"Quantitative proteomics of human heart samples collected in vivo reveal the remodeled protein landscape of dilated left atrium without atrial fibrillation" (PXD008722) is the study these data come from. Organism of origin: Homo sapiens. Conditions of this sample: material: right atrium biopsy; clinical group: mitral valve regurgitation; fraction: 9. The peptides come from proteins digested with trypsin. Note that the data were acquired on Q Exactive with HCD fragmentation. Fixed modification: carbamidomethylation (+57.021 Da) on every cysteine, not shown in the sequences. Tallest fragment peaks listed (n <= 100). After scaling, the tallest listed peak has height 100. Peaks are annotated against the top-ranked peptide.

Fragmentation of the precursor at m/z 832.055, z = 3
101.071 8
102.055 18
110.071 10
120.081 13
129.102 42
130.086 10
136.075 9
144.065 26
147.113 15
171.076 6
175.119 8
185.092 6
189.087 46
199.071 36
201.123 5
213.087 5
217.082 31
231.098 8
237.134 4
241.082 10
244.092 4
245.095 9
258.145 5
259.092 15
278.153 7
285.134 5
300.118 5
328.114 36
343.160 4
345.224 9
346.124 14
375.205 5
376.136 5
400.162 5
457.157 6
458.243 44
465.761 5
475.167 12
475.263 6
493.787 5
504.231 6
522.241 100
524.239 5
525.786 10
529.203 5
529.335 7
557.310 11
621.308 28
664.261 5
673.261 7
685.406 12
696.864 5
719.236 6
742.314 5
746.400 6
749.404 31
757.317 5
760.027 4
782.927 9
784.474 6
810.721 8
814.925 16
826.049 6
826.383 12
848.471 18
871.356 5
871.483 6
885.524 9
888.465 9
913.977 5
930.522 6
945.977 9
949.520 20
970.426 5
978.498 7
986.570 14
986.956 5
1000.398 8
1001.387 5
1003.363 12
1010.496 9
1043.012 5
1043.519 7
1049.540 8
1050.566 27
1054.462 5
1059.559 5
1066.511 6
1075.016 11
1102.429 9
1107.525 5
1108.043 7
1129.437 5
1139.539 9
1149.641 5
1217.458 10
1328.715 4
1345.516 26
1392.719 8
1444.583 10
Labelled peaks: 101.07 (imm(Q)), 102.06 (imm(E)), 110.07 (imm(H)), 120.08 (imm(F)), 129.10 (y1-H2O), 130.09 (y1-NH3), 147.11 (y1), 189.09 (a2), 199.07 (b2-H2O), 201.12 (int(VT)), 213.09 (int(TE-H2O)), 217.08 (b2), 231.10 (int(TE)), 237.13 (int(HV)), 241.08 (int(EE-H2O)), 244.09 (int(DQ)), 245.10 (int(PM[Oxidation])), 259.09 (int(EE)), 278.15 (y2), 285.13 (int(FH)), 328.11 (b3-H2O), 343.16 (int(VDQ)), 346.12 (b3), 375.21 (y6²⁺), 376.14 (int(PM[Oxidation]M)), 400.16 (int(DFH)), 457.16 (b4-H2O), 458.24 (y4-CH4SO), 475.17 (b4), 475.26 (y8²⁺), 493.79 (y9-CH4SO²⁺), 504.23 (y4-H2O), 522.24 (y4), 525.79 (y9²⁺), 529.20 (int(EDFH)), 557.31 (y5-CH4SO), 621.31 (y5), 664.26 (b11-H2O²⁺), 673.26 (b11²⁺), 685.41 (y6-CH4SO), 696.86 (y12²⁺), 719.24 (b6), 746.40 (y13²⁺), 749.40 (y6), 760.03 (y19³⁺), 782.93 (y14-CH4SO²⁺), 784.47 (y7-CH4SO), 810.72 (precursor-CH4SO³⁺), 814.93 (y14²⁺), 826.05 (precursor-H2O³⁺), 826.38 (precursor-NH3³⁺), 848.47 (y7), 885.52 (y8-CH4SO), 888.47 (y15²⁺), 913.98 (y16-CH4SO²⁺), 945.98 (y16²⁺), 949.52 (y8), 978.50 (y17-CH4SO²⁺), 986.57 (y9-CH4SO), 986.96 (b17²⁺), 1003.36 (b8), 1010.50 (y17²⁺), 1043.01 (y18-CH4SO²⁺), 1043.52 (y18-CH4SO²⁺+i), 1050.57 (y9), 1066.51 (y18-NH3²⁺), 1075.02 (y18²⁺), 1102.43 (b9), 1139.54 (y19²⁺), 1149.64 (y10), 1217.46 (b10), 1328.72 (y12-CH4SO), 1345.52 (b11), 1392.72 (y12), 1444.58 (b12)
Ranking: {"DTEEEDFHVDQVTTVKVPM[Oxidation]MK": "good", "DTEEEDFHVDQVTTVKVPMM[Oxidation]K": "speculative"}
The fragments leave the site open.
Modifications: oxidation on M19 | Elemental formula: C106H168N26O39S2 | Monoisotopic mass: 2493.1403 Da | Cleavages seen: 18 of 20 | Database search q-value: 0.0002 | Protein match: Alpha-1-antitrypsin (SERPINA1, P01009) | Residues: 226-246 | Species: Homo sapiens | Order not shown by the fragments: D1-T2, P18-M19